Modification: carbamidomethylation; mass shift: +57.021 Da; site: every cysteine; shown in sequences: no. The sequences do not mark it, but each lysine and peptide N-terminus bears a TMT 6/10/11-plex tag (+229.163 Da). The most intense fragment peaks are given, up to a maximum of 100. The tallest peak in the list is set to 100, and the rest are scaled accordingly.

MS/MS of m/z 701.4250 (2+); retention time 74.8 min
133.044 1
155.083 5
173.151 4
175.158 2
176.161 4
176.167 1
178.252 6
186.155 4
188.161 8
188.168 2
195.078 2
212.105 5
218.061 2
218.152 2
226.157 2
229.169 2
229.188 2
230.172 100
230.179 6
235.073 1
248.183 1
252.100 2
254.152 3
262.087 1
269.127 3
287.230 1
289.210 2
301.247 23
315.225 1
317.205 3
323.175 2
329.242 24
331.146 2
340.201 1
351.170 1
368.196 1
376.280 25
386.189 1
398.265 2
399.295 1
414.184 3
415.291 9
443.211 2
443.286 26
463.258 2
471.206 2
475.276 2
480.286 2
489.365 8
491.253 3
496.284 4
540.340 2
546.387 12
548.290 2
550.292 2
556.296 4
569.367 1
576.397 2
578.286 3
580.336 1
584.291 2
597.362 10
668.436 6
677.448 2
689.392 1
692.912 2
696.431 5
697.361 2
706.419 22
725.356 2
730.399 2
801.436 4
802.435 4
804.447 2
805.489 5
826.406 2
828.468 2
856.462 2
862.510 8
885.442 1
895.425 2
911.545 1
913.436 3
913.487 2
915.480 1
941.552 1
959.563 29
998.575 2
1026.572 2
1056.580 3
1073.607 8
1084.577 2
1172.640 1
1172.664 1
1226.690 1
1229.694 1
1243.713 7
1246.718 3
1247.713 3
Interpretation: VNPGVCGLK
Certainty: confident
Molecular formula: C56[13C]8H110N14[15N]2O16S
Theoretical neutral mass: 1400.8216 Da
Precursor mass error: +9.9 ppm
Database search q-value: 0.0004
Precursor neutral mass: 1400.835 Da
Peak assignments: 133.044 (imm C(cam)) | 155.083 (int(PG)) | 212.105 (int(NP)) | 218.061 (int(CG)) | 230.172 (tag ion) | 254.152 (int(PGV)) | 269.127 (int(NPG)) | 301.247 (a(1)+) | 329.242 (b(1)+) | 331.146 (int(CGL)) | 368.196 (int(NPGV)) | 376.280 (y(1)+) | 414.184 (int(PGVC)) | 415.291 (a(2)+) | 443.286 (b(2)+) | 471.206 (int(PGVCG)) | 480.286 (y(7)++) | 489.365 (y(2)+) | 540.340 (b(3)+) | 546.387 (y(3)+) | 569.367 (a(4)+) | 580.336 (b(4)-NH3+) | 584.291 (int(PGVCGL)) | 597.362 (b(4)+) | 668.436 (a(5)+) | 689.392 (y(4)-NH3+) | 692.912 (p-NH3++) | 696.431 (b(5)+) | 706.419 (y(4)+) | 805.489 (y(5)+) | 828.468 (a(6)+) | 856.462 (b(6)+) | 862.510 (y(6)+) | 913.487 (b(7)+) | 959.563 (y(7)+) | 998.575 (a(8)+) | 1026.572 (b(8)+) | 1056.580 (y(8)-NH3+) | 1073.607 (y(8)+)

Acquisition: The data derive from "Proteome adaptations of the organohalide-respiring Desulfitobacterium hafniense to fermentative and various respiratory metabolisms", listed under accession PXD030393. The sample is from Desulfitobacterium hafniense DCB-2. Conditions of this sample: strain: DCB-2; material: cells; extract: OFF-Gel peptide fraction; fraction: 12. Proteolytic enzyme: trypsin. Run on Orbitrap Fusion Lumos, fragmented with HCD.